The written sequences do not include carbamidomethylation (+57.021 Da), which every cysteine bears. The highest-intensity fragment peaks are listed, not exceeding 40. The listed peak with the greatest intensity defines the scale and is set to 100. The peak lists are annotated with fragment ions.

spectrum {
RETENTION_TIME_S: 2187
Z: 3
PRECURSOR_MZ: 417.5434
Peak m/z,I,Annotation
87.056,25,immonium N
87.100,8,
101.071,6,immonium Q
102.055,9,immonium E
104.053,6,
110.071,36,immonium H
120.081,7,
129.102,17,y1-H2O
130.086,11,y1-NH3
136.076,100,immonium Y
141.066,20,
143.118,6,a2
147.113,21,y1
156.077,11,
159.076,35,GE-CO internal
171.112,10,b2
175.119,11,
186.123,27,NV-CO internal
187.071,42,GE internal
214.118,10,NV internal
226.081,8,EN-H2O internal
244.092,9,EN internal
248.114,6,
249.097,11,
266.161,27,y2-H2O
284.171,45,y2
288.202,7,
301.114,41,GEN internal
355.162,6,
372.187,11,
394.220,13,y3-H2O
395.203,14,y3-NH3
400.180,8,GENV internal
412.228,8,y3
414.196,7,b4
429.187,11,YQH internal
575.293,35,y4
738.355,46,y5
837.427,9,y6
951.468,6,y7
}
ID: IGENVYYQHK
Conf.: confident
Elemental formula: C57H83N15O17
Backbone bonds with an ion: 8 of 9
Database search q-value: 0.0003
Precursor neutral mass: 1249.608 Da
Order not shown by the fragments: I1-G2

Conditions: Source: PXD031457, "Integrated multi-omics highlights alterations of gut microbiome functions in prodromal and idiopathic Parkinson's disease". The sample: organism: human gut metagenome; material: feces. The proteins had been digested by trypsin. MS used: Q Exactive HF.